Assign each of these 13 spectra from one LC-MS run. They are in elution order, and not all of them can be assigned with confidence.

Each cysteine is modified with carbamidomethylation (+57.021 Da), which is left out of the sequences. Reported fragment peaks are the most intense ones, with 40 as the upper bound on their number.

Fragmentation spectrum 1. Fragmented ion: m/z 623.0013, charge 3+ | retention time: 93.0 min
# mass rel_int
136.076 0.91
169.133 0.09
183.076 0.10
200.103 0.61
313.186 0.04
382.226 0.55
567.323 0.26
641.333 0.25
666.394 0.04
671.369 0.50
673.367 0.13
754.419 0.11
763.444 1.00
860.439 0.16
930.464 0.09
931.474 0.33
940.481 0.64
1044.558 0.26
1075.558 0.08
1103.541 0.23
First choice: RAQVEGLEGYPVYTRK as its M+1 isotope, probability 50%; RAQIDGLEGYPVYTRK as its M+1 isotope, probability 40%
The fragments do not clearly separate these candidates.
Labelled peaks for the first candidate:
567.323 → y4+
666.394 → y5+
763.444 → y6+
382.226 → y6++
641.333 → b6+
754.419 → b7+
940.481 → b9+
1103.541 → b10+
860.439 → b15++
200.103 → int(AQ)
136.076 → immonium Y

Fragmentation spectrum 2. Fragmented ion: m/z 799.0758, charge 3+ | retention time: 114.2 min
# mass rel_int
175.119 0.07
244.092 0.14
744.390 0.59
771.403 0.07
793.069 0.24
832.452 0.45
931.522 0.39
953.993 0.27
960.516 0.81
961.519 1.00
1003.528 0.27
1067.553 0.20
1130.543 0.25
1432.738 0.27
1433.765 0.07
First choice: YPQVLDRVHGVTEETTTGVHR as its M+1 isotope, probability 90%
Labelled peaks:
175.119 → y1+
771.403 → y7+
1130.543 → y10+
953.993 → y17++
1003.528 → y18++
1067.553 → y19++
744.390 → y20+++
793.069 → prec-NH3+++

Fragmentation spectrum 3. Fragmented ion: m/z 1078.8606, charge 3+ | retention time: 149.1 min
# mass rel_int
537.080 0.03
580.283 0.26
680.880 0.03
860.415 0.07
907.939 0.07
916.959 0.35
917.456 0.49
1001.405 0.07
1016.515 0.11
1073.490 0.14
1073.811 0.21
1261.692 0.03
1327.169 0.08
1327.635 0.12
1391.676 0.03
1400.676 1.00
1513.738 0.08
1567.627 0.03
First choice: AHKDGAPWWDVDVN[+0.9840]KIPDATPTVHTGNYK as its M+1 isotope, probability 50%; AHKDGAPWWDVDVNKIPDATPTVHTGNYK as its M+2 isotope, probability 10%; none of these, probability 40%
Either deamidation, or the instrument picked a heavier isotope.
Labelled peaks for the first candidate:
1016.515 → y9+
1400.676 → y13+
1327.635 → y23++
1391.676 → y25++
580.283 → b6+
917.456 → b16++

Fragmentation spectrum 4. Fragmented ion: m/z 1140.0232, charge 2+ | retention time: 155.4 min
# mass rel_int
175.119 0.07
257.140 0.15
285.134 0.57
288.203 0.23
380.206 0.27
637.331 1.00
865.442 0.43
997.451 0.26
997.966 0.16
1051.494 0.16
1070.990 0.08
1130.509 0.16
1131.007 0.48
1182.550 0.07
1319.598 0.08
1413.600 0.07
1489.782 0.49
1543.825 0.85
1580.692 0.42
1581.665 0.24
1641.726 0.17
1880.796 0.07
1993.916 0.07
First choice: HFLNSVCTHMADLDYGELR as its M+1 isotope, probability 99%
Labelled peaks:
175.119 → y1+
288.203 → y2+
637.331 → y5+
865.442 → y7+
1051.494 → y9+
1182.550 → y10+
1319.598 → y11+
1580.692 → y13+
1880.796 → y16+
1993.916 → y17+
997.451 → y17++
1070.990 → y18++
285.134 → b2+
1413.600 → b12+
1641.726 → b14+
380.206 → b3-H2O+
257.140 → a2+
1130.509 → prec-H2O++
1131.007 → prec-NH3++

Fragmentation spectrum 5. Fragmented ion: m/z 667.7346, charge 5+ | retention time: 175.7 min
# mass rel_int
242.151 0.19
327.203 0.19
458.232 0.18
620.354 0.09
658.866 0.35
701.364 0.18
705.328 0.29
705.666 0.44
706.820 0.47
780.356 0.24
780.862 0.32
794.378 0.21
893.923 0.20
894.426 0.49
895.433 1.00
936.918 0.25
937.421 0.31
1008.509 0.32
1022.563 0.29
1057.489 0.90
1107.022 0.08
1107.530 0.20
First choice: IQADNAHLDDKQGVATYTGDVIITQGSMMIK as its M+1 isotope, probability 60%; none of these, probability 40%
Labelled peaks:
794.378 → y7+
895.433 → y8+
1008.509 → y9+
242.151 → b2+
1057.489 → b20++
705.328 → b20+++
1107.022 → b21++
705.666 → b20+++ 13C
1107.530 → b21++ 13C

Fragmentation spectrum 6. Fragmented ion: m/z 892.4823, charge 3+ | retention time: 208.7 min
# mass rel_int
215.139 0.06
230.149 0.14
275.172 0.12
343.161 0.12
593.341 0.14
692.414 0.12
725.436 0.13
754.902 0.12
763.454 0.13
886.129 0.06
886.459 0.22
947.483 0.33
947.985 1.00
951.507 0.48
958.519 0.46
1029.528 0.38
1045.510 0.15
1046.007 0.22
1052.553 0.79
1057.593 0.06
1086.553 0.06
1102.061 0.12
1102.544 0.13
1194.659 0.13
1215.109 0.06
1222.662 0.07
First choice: VDQIIRPLMQEQGITGMAVAIYAR as its M+2 isotope, probability 90%
Labelled peaks:
593.341 → y5+
692.414 → y6+
763.454 → y7+
951.507 → y9+
1052.553 → y10+
1222.662 → y12+
343.161 → b3+
725.436 → b6+
1194.659 → b10+
754.902 → b13++
947.483 → b17-NH3++
886.129 → prec-NH3+++
215.139 → int(IT)
886.459 → prec-NH3+++ 13C
947.985 → b17-NH3++ 13C

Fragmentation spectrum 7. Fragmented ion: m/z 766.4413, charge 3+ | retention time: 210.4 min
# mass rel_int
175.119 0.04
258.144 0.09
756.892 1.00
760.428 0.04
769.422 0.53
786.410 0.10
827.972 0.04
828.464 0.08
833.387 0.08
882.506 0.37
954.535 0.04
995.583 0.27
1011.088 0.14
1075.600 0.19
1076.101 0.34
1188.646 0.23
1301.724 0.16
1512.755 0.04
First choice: RLLAEADILIENFRPGVLEK as its M+1 isotope, probability 90%
Labelled peaks:
1188.646 → y10+
1301.724 → y11+
769.422 → b7+
882.506 → b8+
995.583 → b9+
827.972 → b14++
954.535 → b17++
1011.088 → b18++
1075.600 → b19++
258.144 → y2-H2O+
760.428 → prec-NH3+++
1076.101 → b19++ 13C

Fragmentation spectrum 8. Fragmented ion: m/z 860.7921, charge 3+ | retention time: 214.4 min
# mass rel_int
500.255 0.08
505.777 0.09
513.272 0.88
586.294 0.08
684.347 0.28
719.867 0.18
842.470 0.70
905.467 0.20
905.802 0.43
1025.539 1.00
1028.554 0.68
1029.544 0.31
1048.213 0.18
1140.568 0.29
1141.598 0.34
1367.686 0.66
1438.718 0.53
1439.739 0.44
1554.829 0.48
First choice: SRLEIAATWLAGGLDPDKVTFYR as its M+1 isotope, probability 90%
Labelled peaks:
586.294 → y4+
1025.539 → y8+
513.272 → y8++
1140.568 → y9+
1367.686 → y12+
684.347 → y12++
1438.718 → y13+
719.867 → y13++
842.470 → b8+
1028.554 → b9+
1554.829 → b15+
505.777 → b9-H2O++

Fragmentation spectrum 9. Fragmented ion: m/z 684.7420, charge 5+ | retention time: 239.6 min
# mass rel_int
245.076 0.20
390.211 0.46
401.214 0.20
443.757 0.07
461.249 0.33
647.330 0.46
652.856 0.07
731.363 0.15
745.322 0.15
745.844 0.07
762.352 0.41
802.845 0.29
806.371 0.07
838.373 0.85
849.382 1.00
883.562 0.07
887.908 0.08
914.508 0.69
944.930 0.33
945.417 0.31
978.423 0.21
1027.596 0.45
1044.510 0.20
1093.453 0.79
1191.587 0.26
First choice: LLMDTLRAEGLGFLNVADSATHHEM[+15.9949]ADLYAK as its M+1 isotope, probability 60%; none of these, probability 40%
Labelled peaks:
838.373 → y15++
887.908 → y16++
944.930 → y17++
914.508 → b8+
806.371 → y15-CH4SO++

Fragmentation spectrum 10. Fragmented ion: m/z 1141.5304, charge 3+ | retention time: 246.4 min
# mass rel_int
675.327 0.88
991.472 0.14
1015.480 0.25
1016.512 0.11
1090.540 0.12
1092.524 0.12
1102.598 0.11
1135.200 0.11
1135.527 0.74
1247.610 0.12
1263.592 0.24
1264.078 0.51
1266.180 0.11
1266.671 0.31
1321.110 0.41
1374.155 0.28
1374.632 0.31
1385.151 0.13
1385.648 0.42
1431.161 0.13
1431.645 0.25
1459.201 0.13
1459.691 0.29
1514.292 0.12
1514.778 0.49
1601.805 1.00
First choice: FTEGAFKDWGYEVARDEFGAELLDGGPWMK as its M+1 isotope, probability 60%; none of these, probability 40%
Labelled peaks:
675.327 → y6+
1016.512 → y9+
1263.592 → y22++
1321.110 → y23++
1385.151 → y24++
1015.480 → y27+++
1431.645 → b12+
1374.155 → b24++
1431.161 → b26++
1135.200 → prec-H2O+++
1135.527 → prec-NH3+++
1385.648 → y24++ 13C

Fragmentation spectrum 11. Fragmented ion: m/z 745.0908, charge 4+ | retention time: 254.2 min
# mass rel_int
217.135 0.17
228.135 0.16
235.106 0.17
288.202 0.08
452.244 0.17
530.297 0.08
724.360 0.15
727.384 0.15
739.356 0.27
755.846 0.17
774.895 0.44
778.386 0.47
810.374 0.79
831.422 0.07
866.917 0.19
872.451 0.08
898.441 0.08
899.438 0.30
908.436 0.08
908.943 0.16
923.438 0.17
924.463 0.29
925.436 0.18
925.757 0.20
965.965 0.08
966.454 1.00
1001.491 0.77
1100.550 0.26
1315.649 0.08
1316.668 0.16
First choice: TTSSIDHLAADMSEAMSQVESLATHSEK as its M+1 isotope, probability 50%; none of these, probability 50%
Labelled peaks:
872.451 → y8+
1001.491 → y9+
1100.550 → y10+
1315.649 → y12+
925.436 → y26+++
908.436 → b9-H2O+

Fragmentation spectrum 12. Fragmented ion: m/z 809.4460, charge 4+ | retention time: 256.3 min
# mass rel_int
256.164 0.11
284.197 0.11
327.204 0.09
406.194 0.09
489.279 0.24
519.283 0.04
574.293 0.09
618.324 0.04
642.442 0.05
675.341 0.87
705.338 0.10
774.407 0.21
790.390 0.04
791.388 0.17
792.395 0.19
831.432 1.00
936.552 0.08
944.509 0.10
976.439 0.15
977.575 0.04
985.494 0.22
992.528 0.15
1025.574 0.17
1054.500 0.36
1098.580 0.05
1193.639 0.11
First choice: AVLLDLDWVPGKPVSLSVAAADALGVGEGASVR as its M+2 isotope, probability 90%
Labelled peaks:
489.279 → y5+
618.324 → y6+
675.341 → y7+
774.407 → y8+
831.432 → y9+
944.509 → y10+
284.197 → b3+
1025.574 → b9+
936.552 → b18-H2O++
327.204 → int(LGVG)

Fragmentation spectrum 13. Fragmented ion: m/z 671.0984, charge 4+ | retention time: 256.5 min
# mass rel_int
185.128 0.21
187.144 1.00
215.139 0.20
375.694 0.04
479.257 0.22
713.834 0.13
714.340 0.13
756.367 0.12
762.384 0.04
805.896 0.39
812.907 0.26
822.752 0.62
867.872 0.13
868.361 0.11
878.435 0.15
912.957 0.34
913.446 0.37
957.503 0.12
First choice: TLTDREQLIALFDLWDRDFGQK as its M+1 isotope, probability 90%
Labelled peaks:
479.257 → y4+
375.694 → y6++
713.834 → y11++
805.896 → y13++
822.752 → y20+++
215.139 → b2+
957.503 → b8+
187.144 → a2+
185.128 → int(IA)
714.340 → y11++ 13C

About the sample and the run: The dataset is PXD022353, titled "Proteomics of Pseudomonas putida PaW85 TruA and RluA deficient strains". Organism(s): Pseudomonas putida KT2440. Recorded for this sample: strain: PaW85 (KT2440 isogenic); material: whole cells; genotype: wild type; medium: M9 glucose + casamino acids; time: mid-log phase. For digestion, trypsin was used. The spectra were recorded on LTQ Orbitrap XL.